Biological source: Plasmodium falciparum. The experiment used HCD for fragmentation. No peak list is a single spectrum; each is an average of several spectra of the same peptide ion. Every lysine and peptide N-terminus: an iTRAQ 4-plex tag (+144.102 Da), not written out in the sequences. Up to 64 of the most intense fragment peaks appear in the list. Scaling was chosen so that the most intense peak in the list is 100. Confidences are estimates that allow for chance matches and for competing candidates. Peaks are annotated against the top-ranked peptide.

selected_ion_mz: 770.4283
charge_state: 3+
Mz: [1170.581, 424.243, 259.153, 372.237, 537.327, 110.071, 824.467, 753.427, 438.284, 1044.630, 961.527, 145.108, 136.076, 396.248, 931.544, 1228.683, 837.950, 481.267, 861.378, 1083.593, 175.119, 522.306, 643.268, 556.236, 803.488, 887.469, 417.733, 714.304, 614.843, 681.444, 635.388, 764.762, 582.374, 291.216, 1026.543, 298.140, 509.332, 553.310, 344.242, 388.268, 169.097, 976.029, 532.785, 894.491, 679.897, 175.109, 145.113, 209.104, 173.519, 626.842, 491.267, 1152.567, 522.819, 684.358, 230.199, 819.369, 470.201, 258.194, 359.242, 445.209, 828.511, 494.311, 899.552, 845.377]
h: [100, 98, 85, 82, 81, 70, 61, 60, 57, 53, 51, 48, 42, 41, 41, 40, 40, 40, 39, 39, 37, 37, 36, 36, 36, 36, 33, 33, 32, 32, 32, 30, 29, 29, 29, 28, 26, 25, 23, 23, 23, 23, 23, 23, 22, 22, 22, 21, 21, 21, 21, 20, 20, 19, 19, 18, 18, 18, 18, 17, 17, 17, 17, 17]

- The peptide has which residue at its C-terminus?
  It is arginine (R).

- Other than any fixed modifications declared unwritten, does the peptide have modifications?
  No reportable modification.

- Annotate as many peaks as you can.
  175.119 is y1 | 803.488 is y5 | 931.544 is y6 | 1044.630 is y7 | 522.819 is y7++ | 679.897 is y10++ | 837.950 is y13++ | 894.491 is y14++ | 976.029 is y15++ | 1026.543 is y16++ | 258.194 is b1 | 359.242 is b2 | 522.306 is b3 | 635.388 is b4 | 1152.567 is b9 | 230.199 is a1 | 494.311 is a3 | 764.762 is parent-NH3+++ | 136.076 is Y immonium | 145.108 is whole tag

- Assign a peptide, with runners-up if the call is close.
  {"ITYLSNDNSIIQNELKR": "99%"}